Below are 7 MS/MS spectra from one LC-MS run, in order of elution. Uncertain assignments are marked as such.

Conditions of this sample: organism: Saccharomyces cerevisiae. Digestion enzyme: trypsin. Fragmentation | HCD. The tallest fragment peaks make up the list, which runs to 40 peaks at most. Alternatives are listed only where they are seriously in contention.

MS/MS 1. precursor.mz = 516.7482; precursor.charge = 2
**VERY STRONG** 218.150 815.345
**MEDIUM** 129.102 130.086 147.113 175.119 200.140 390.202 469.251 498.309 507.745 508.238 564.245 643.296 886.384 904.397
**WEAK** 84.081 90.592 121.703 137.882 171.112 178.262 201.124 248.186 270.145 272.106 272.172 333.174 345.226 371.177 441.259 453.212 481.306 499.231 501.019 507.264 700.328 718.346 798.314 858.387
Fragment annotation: 84.081 K-NH3 immonium, 129.102 y1-H2O, 130.086 y1-NH3, 147.113 y1, 200.140 y2-H2O, 201.124 y2-NH3, 218.150 y2, 333.174 y3, 390.202 y4, 441.259 a4, 469.251 b4, 507.745 prec-H2O 2+, 508.238 prec-NH3 2+, 564.245 y5, 643.296 b5, 798.314 b7-NH3, 815.345 b7, 858.387 a8, 886.384 b8
Match: [+42.0106]-RGNVC[+71.0371]GDAK
Confidence: 0.30
Lower-ranked matches: none in contention

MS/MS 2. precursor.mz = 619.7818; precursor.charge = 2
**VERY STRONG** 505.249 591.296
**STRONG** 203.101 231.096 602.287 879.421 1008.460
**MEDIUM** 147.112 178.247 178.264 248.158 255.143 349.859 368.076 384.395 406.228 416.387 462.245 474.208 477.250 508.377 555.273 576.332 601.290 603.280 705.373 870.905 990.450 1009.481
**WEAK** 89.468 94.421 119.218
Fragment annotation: 147.112 y1, 203.101 a2, 231.096 b2, 248.158 y2, 406.228 y4, 576.332 y5, 705.373 y6, 879.421 y7, 990.450 y8-H2O, 1008.460 y8
Match: TEEC[+71.0371]EK[+42.0106]ASTK
Confidence: 0.40
Lower-ranked matches: none in contention

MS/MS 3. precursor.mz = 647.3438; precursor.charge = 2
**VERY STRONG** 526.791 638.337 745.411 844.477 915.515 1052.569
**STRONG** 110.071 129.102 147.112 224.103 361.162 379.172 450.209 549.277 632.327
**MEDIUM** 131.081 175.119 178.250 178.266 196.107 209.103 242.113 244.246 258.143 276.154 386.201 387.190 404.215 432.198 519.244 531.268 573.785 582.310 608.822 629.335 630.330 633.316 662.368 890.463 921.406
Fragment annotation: 110.071 H immonium, 129.102 y1-H2O, 147.112 y1, 209.103 int. HA, 224.103 b2-H2O, 242.113 b2, 258.143 y2-H2O, 276.154 y2, 361.162 b3-H2O, 379.172 b3, 386.201 y3-H2O, 387.190 y3-NH3, 404.215 y3, 432.198 b4-H2O, 450.209 b4, 519.244 y4, 526.791 y9 2+, 531.268 b5-H2O, 549.277 b5, 582.310 y10-NH3 2+, 632.327 y5, 638.337 prec-H2O 2+, 662.368 b6, 745.411 y6, 844.477 y7, 890.463 b8, 915.515 y8, 1052.569 y9
Match: (ac)-AQHAVILDQEK
Confidence: 0.75
Lower-ranked matches: none in contention

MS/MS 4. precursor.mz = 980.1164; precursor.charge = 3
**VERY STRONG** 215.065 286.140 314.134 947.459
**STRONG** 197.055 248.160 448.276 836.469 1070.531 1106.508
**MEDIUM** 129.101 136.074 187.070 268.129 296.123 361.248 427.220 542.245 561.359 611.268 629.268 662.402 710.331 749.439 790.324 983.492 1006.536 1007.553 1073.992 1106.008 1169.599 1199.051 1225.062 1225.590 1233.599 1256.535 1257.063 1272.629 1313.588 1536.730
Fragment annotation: 129.101 y1-H2O, 136.074 Y immonium, 187.070 a2, 197.055 b2-H2O, 215.065 b2, 248.160 y2, 286.140 a3, 296.123 b3-H2O, 314.134 b3, 361.248 y3, 427.220 b4, 448.276 y4, 542.245 b5, 561.359 y5, 611.268 b6-H2O, 629.268 b6, 662.402 y6, 710.331 b7-H2O, 749.439 y7, 836.469 y8, 983.492 y9, 1006.536 y10-CH4SO, 1070.531 y10, 1106.008 y20 2+, 1106.508 y20 2+ isotope, 1169.599 y11-CH4SO, 1199.051 y22 2+, 1233.599 y11, 1256.535 b12-H2O, 1536.730 y14
Match: (ac)-DGVLDSVTDQDSKDSTYSM(ox)SSTLSLTK
Confidence: 0.90
Lower-ranked matches: none in contention
Molecular formula: C120H196N30O53S; Monoisotopic mass: 2937.3285 Da; Error: -0.4 ppm; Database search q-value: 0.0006

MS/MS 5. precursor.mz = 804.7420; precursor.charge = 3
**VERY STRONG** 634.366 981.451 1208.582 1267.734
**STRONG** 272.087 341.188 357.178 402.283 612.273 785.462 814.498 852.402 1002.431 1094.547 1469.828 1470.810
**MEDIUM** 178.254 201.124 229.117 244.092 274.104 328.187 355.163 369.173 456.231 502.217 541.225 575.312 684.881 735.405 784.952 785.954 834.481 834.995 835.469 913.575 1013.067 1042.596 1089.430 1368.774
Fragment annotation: 201.124 y2-NH3, 357.178 int. NIE, 575.312 y5, 852.402 y7, 981.451 y8, 1094.547 y9, 1208.582 y10
Match: LGIMEQKDSSINIENYLEDAK via the M+2 peak
Confidence: 0.85
Lower-ranked matches: none in contention
Molecular formula: C103H168N26O38S; Monoisotopic mass: 2409.1734 Da; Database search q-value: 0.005

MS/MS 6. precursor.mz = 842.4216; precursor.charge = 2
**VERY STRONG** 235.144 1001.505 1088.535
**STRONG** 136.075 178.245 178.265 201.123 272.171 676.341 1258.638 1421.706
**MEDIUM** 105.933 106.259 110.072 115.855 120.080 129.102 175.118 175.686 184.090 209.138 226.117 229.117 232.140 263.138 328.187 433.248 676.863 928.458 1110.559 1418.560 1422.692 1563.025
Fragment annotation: 120.080 F immonium, 136.075 Y immonium, 175.118 y1, 201.123 int. IS, 226.117 int. QP, 229.117 int. LD, 235.144 a2, 263.138 b2, 272.171 y2, 676.341 y5, 1001.505 y8, 1088.535 y9, 1258.638 y11, 1421.706 y12
Match: YVYGISPLDFEQPR
Confidence: 0.99
Lower-ranked matches: none in contention
Molecular formula: C79H114N18O23; Monoisotopic mass: 1682.8304 Da; Error: -1.1 ppm; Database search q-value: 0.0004

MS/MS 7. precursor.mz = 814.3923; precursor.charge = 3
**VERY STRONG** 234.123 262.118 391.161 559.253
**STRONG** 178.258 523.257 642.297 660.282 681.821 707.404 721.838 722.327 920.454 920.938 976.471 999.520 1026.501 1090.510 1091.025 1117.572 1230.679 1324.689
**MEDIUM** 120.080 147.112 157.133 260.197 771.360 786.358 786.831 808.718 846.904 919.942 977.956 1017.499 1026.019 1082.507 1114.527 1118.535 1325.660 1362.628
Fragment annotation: 120.080 F immonium, 147.112 y1, 234.123 a2, 260.197 y2, 262.118 b2, 391.161 b3, 707.404 y6, 808.718 prec-NH3 3+, 919.942 y15 2+, 976.471 y16 2+, 999.520 y8, 1017.499 y17-NH3 2+, 1026.019 y17 2+, 1090.510 y18 2+, 1114.527 y9, 1324.689 y11
Match: NFEVLFLTDPIDEYAFTQLK + a calcium ion in place of two protons (+37.947 Da) (site open)
Confidence: 0.90
Lower-ranked matches: none in contention